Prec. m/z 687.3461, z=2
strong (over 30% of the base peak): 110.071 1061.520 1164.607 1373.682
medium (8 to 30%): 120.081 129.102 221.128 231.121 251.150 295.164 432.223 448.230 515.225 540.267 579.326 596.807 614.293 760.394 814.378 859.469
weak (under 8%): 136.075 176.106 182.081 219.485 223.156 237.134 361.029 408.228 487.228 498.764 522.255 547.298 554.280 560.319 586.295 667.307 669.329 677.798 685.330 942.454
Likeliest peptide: FTEHVAEKHIY (prob. 99%)
Modifications: none
Calculated mass: 1372.6776 Da
Mass error: +0.1 ppm
Matched intensity: 76%
Measured neutral mass: 1372.678 Da
Residues the ladder does not order: F1-E3
Fragment ions:
- 1061.520: b9-H2O
- 1373.682: parent
- 110.071: Imm-H
- 596.807: b10++
- 614.293: b5
- 814.378: b7
- 540.267: b9++
- 432.223: y3
- 515.225: b4
- 295.164: y2
- 760.394: y6
- 120.081: Imm-F
- 859.469: y7
- 251.150: internal HI
- 221.128: a2
- 586.295: a5
- 487.228: a4
- 685.330: b6
- 136.075: Imm-Y
- 560.319: y4
- 223.156: internal HI-CO
- 554.280: y9-H2O++
- 498.764: y8++
- 182.081: y1
- 237.134: internal HV

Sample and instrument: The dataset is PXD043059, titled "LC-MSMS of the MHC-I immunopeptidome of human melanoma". Taxonomy: Homo sapiens. The sample: extract: MHC class I immunoprecipitated peptides. No digest: the peptides were measured without adding a protease. MS used: orbitrap.